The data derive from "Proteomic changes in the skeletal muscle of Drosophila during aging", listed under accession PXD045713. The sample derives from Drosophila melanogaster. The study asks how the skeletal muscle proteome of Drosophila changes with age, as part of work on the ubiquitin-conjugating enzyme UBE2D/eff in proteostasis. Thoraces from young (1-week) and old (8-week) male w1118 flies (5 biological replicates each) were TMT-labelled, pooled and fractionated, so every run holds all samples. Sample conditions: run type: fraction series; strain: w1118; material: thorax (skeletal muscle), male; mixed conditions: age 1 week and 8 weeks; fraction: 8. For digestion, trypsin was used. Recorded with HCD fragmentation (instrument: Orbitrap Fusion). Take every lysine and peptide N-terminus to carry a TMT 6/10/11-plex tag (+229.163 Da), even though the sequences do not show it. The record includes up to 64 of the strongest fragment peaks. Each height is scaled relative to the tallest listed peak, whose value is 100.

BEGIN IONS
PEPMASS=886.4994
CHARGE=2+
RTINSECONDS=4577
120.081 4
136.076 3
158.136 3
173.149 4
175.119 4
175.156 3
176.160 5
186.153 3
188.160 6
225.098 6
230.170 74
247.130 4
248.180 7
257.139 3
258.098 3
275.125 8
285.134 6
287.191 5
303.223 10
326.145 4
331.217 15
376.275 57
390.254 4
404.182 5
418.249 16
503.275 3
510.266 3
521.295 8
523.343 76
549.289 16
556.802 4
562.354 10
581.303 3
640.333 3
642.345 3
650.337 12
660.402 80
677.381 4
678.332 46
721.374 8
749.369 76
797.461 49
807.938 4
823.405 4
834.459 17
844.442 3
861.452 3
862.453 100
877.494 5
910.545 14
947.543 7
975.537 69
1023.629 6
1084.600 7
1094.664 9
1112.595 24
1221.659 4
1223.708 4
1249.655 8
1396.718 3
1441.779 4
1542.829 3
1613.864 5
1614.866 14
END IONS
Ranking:
* TSMEALIHHFK [99%]
Error: -0.8 ppm; Share of listed intensity explained: 88%; Neutral mass: 1770.984 Da; Order not shown by the fragments: none
Ion assignments:
120.08: imm. F
230.17: cleaved tag
247.13: int HH-CO
257.14: int HF-CO
275.13: int HH
285.13: int HF
303.22: a1
331.22: b1
376.28: y1
390.25: a2
418.25: b2
521.30: a3
523.34: y2
549.29: b3
556.80: b8++
650.34: a4
660.40: y3
678.33: b4
721.37: a5
749.37: b5
797.46: y4
834.46: a6
844.44: b6-H2O
862.45: b6
877.49: parent-H2O++
910.55: y5
947.54: a7
975.54: b7
1023.63: y6
1084.60: a8
1094.66: y7
1112.60: b8
1221.66: a9
1223.71: y8
1249.66: b9
1396.72: b10
1441.78: y10